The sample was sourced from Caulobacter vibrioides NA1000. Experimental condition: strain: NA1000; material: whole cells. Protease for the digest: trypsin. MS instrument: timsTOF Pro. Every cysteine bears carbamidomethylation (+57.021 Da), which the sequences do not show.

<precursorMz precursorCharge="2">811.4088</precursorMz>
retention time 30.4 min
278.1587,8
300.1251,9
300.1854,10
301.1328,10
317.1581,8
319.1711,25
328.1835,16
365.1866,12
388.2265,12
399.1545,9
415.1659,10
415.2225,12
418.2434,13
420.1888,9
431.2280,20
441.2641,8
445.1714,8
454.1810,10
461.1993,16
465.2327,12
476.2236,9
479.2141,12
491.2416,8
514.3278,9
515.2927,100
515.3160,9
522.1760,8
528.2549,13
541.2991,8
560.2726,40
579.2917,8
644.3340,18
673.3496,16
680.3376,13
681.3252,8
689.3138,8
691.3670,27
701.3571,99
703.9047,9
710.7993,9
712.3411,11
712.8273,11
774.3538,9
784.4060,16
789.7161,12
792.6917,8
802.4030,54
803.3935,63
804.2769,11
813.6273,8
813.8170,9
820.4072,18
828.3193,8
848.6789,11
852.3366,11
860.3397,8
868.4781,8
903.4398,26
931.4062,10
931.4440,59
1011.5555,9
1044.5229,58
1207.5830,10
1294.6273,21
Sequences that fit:
* VVESYLETGEPVGSR, 50%
* VVESYIETGEPVGSR, 50%
These differ only by I and L, which have the same mass.
Measured neutral mass: 1620.803 Da
Labelled peaks (top candidate): y3 +GSR (319.1711) | y4 +V (418.2434) | y5 +P (515.2927) | y6 +E (644.3340) | y7 +G (701.3571) | y8 +T (802.4030) | y9 +E (931.4440) | y10 +L (1044.5229) | y11 +Y (1207.5830) | y12 +S (1294.6273) | y13^2 +E (712.3411) | b3 +VVE (328.1835) | b4 +S (415.2225) | b6 +YL (691.3670) | b7 +E (820.4072) | y8-H2O (784.4060) | b5-H2O (560.2726) | b6-H2O (673.3496) | b8-H2O (903.4398) | VESY internal (479.2141)